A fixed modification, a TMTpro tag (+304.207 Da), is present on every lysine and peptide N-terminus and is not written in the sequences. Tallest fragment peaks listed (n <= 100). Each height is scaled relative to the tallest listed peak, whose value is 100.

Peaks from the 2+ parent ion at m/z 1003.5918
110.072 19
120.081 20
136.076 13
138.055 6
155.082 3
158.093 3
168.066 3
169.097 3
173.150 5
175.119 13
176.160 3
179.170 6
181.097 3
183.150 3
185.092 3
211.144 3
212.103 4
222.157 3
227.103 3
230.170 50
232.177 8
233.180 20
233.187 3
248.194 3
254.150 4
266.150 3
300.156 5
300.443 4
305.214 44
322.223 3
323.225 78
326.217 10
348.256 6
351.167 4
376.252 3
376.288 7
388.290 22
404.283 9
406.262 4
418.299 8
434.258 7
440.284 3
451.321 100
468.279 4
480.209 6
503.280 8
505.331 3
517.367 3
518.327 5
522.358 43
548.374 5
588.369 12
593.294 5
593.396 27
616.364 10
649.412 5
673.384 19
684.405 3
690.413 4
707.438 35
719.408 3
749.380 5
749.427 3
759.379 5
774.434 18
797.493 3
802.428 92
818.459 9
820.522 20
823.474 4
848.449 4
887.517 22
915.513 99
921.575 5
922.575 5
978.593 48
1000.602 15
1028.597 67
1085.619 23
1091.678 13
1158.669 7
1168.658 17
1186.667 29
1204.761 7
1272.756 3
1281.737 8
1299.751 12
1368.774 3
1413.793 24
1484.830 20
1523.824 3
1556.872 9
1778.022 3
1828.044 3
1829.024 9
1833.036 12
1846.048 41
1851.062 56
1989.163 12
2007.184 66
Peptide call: Q(-17.03)SLGELIGTLNAAK, fair
Neutral mass: 2005.169 Da
Explained peaks:
int. LGE 300.156
whole tag 305.214
y1 451.321
b2 503.280
y2-NH3 505.331
y2 522.358
a3 588.369
y3 593.396
b3 616.364
b4 673.384
y4-NH3 690.413
y4 707.438
a5 774.434
b5 802.428
y5 820.522
a6 887.517
b6 915.513
y6 921.575
y6 M+1 922.575
y7 978.593
a7 1000.602
b7 1028.597
b8 1085.619
y8 1091.678
a9 1158.669
b9-H2O 1168.658
b9 1186.667
y9 1204.761
b10-H2O 1281.737
b10 1299.751
b11 1413.793
b12 1484.830

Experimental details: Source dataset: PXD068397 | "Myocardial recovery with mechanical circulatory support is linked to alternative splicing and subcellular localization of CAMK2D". Source organism: Homo sapiens. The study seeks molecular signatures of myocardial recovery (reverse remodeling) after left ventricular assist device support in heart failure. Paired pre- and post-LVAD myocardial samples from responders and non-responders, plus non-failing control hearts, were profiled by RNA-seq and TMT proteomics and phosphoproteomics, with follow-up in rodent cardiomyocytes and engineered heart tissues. Enzyme: trypsin. Note that the instrument was Q Exactive HF-X. These are deconvoluted peaks, so an ion of higher charge, the precursor included, can appear at its 1+ m/z.